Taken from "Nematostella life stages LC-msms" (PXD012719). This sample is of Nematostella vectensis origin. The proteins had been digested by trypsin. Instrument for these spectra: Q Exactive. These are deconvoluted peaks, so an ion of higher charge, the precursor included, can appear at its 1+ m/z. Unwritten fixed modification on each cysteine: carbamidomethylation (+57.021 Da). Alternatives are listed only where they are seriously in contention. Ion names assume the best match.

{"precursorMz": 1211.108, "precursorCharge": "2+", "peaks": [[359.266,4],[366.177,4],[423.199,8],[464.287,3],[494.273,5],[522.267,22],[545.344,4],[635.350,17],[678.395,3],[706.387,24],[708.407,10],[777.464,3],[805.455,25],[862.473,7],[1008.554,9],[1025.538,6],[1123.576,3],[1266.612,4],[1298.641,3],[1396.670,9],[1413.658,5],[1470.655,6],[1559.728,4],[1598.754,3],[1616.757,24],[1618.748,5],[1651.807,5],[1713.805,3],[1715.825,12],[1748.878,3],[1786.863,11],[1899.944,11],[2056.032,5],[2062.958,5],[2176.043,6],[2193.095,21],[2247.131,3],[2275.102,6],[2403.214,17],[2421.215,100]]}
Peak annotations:
y3 +LVK 359.266
y4 +W 545.344
y5 +Y 708.407
y8 +GKD 1008.554
y9 +D 1123.576
y12 +GTD 1396.670
y13 +Y 1559.728
y14 +G 1616.757
y15 +V 1715.825
y16 +A 1786.863
y17 +L 1899.944
y19 +GV 2056.032
y20 +H 2193.095
b3 +LDH 366.177
b4 +G 423.199
b5 +V 522.267
b6 +L 635.350
b7 +A 706.387
b8 +V 805.455
b9 +G 862.473
b10 +Y 1025.538
b13 +GTD 1298.641
b14 +D 1413.658
b17 +GKD 1713.805
b19 +YW 2062.958
b20 +L 2176.043
b21 +V 2275.102
a5 494.273
a7 678.395
a8 777.464
precursor 2421.215
Best match: LDHGVLAVGYGTDDGKDYWLVK - 99%
Molecular formula: C111H165N27O34 | Backbone bonds with an ion: 16 of 21 | Species: Nematostella vectensis | Precursor neutral mass: 2420.201 Da | Stretches of unproven order: L1-D2, G11-D13, G15-D17